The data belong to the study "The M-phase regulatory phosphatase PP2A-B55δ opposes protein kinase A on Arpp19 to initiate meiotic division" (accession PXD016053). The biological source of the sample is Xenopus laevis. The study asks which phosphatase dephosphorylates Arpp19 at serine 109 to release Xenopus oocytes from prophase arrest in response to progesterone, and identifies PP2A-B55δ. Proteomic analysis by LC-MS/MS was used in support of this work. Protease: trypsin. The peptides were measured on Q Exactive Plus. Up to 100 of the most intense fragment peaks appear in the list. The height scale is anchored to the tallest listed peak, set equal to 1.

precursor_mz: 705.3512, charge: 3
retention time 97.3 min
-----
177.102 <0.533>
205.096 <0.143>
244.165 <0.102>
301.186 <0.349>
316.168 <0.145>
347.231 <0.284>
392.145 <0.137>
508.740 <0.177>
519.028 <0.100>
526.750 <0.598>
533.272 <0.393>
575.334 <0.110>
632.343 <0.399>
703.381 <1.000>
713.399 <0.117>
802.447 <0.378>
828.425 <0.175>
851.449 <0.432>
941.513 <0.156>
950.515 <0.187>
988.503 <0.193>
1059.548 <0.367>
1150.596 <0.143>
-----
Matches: {"GFETADMVIEAVFEDISIK": "strong"}
Modifications: none; Theoretical neutral mass: 2113.0289 Da; Precursor mass error: +1.3 ppm; Matched intensity: 36%; Measured neutral mass: 2113.032 Da; Order not shown by the fragments: G1-F2, E3-V8, E10-A11, F13-E14, D15-I16, S17-K19
Ion assignments:
347.231: y3
575.334: y5
851.449: y7
950.515: y8
1150.596: y10
632.343: y11++
205.096: b2
177.102: a2
392.145: int. FED